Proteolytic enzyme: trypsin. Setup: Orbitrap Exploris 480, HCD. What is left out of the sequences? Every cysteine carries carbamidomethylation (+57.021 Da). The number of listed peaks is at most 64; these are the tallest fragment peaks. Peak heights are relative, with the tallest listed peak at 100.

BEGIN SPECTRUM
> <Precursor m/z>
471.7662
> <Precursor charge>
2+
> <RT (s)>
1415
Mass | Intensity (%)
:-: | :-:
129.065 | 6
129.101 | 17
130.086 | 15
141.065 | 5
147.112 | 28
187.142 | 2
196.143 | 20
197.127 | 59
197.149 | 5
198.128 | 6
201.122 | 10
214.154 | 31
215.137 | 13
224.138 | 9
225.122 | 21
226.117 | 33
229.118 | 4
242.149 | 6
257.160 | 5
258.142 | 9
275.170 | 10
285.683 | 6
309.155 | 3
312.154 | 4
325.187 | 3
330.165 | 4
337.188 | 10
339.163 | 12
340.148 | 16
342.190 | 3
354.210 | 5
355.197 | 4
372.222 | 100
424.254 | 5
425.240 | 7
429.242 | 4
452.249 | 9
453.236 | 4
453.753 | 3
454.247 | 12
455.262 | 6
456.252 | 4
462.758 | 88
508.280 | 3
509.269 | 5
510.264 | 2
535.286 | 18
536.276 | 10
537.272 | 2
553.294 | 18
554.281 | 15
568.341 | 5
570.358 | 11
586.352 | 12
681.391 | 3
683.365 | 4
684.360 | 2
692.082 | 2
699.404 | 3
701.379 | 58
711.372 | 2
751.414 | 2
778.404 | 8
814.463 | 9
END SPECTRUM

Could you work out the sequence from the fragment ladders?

Precursor m/z 471.7662 at 2+ works out to 941.518 Da neutral mass.

Reading the y ions from the C-terminus, with water plus a proton (19.018) as the start:
y1 147.112: +128.094 = K
y2 275.170: +128.058 = Q
y3 372.222: +97.052 = P
y5 586.352: +214.130 = a gap that fits L/I + T (order open)
y6 701.379: +115.027 = D
y7 814.463: +113.084 = L/I
How far from the last y ion to MH+? 128.06 = Q

That gives QLD{214.130}PQK; these steps do not settle the rest. L stands for leucine or isoleucine, which have the same mass.

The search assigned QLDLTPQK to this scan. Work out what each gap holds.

- LT: calculated 214.132, observed 214.130
Peptide mass: 941.518 Da (calculated).

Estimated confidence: almost certain
Peak identities: 129.10 (y(1)-H2O), 130.09 (y(1)-NH3), 147.11 (y(1)), 187.14 (internal LT-CO), 197.13 (internal LT-H2O), 198.13 (internal LT-H2O iso1), 201.12 (internal LD-CO), 214.15 (a(2)), 215.14 (internal LT), 224.14 (b(2)-H2O), 225.12 (b(2)-NH3), 226.12 (internal PQ), 229.12 (internal LD), 242.15 (b(2)), 257.16 (y(2)-H2O), 258.14 (y(2)-NH3), 275.17 (y(2)), 312.15 (internal DLT-H2O), 330.17 (internal DLT), 339.16 (b(3)-H2O), 340.15 (b(3)-NH3), 342.19 (y(6)-H2O^2), 354.21 (y(3)-H2O), 355.20 (y(3)-NH3), 372.22 (y(3)), 452.25 (b(4)-H2O), 453.24 (b(4)-NH3), 455.26 (y(4)-H2O), 462.76 (precursor-H2O^2), 553.29 (b(5)-H2O), 554.28 (b(5)-NH3), 568.34 (y(5)-H2O), 586.35 (y(5)), 683.37 (y(6)-H2O), 701.38 (y(6)), 778.40 (b(7)-H2O), 814.46 (y(7))